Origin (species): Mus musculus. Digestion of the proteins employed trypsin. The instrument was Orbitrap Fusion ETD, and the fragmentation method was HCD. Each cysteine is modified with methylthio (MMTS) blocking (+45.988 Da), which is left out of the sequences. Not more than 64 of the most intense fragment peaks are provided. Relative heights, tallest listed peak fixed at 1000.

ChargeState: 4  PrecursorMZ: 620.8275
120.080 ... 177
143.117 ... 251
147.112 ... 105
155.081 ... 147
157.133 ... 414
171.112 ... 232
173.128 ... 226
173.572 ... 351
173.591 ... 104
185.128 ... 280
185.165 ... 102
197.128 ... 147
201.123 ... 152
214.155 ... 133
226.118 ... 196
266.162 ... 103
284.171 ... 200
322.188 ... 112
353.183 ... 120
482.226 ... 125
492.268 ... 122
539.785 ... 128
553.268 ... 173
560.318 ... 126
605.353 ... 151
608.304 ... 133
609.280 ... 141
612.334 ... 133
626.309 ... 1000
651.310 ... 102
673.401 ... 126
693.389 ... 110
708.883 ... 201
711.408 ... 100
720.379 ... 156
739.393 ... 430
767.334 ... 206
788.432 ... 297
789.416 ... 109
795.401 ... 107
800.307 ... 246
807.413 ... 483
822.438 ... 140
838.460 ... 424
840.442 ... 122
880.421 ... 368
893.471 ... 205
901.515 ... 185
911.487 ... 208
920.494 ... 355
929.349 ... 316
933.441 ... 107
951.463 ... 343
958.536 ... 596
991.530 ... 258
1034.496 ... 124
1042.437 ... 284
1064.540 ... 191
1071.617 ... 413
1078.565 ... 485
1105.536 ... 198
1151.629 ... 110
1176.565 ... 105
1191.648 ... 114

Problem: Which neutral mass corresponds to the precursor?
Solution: 2479.281 Da, i.e. (m/z − 1.00728) × 4.

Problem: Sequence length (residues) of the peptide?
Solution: It contains 25 residues.

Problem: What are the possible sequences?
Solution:
1. LASAAGHLDDLPGALSALSDLHAHK, 0.99

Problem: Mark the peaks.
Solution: y1 +K 147.112, y2 +H 284.171, y4 +HA 492.268, y5 +L 605.353, y6 +D 720.379, y7 +S 807.413, y8 +L 920.494, y9 +A 991.530, y10 +S 1078.565, y10 2+ 539.785, y11 +L 1191.648, y14 2+ +PGA 708.883, b2 +LA 185.128, b10 951.463, b11 +L 1064.540, y2-H2O 266.162, b10-H2O 933.441, a2 157.133, int. PGA 226.118, int. LHA 322.188

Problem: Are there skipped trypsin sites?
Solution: Count: 0.